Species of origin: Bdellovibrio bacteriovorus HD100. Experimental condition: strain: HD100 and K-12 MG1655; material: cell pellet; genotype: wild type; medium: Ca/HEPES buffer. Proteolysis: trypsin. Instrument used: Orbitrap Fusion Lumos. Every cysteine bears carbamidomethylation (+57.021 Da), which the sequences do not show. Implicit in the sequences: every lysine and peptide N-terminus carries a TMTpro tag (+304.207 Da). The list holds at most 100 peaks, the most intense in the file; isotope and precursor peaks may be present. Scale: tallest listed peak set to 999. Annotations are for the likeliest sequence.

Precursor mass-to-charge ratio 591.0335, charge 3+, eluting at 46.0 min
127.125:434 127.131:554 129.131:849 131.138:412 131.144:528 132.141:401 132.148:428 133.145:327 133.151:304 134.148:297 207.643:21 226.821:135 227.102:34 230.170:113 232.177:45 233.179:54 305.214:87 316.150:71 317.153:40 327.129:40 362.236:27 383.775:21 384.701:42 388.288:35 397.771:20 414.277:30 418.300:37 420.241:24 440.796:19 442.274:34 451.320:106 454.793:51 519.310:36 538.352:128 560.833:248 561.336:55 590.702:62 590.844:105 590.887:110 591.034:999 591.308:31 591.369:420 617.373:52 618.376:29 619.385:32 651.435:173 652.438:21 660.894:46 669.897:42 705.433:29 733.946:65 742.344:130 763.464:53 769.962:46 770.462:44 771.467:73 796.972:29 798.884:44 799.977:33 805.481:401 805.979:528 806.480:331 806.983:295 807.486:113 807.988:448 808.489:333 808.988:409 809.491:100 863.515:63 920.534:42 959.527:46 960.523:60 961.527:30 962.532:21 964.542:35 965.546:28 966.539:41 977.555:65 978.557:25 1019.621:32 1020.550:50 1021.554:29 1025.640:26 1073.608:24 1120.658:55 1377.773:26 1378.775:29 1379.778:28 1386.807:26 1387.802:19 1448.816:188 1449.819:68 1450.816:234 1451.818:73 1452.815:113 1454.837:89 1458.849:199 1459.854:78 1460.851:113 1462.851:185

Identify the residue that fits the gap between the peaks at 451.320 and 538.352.
A difference of 87.032 is observed; it matches serine (S), residue mass 87.032.

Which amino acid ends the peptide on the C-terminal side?
Lysine, i.e. K.

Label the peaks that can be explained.
451.320 y1 | 538.352 y2 | 651.435 y3 | 863.515 y5 | 920.534 y6 | 977.555 y7 | 705.433 y8^2 | 362.236 b1 | 397.771 b2^2 | 454.793 b4^2 | 1120.658 b6 | 560.833 b6^2 | 617.373 b7^2 | 660.894 b8^2 | 960.523 y7-NH3 | 591.034 prec^3 | 316.150 internal-DLS | 327.129 internal-GGPD | 305.214 intact tag | 127.125 reporter ion | 127.131 reporter ion | 129.131 reporter ion | 131.138 reporter ion | 131.144 reporter ion | 132.141 reporter ion | 132.148 reporter ion | 133.145 reporter ion | 133.151 reporter ion | 134.148 reporter ion | 561.336 b6^2 13C | 591.369 prec^3 13C | 652.438 y3 13C | 961.527 y7-NH3 13C | 962.532 y7-NH3 13C2 | 978.557 y7 13C

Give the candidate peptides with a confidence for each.
GKGGPDLSK
P(correct): 99%
Runners-up: -

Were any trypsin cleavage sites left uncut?
Cleavage was missed after K2, for a total of 1.

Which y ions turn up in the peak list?
y1, y2, y3, y5, y6, y7 and y8.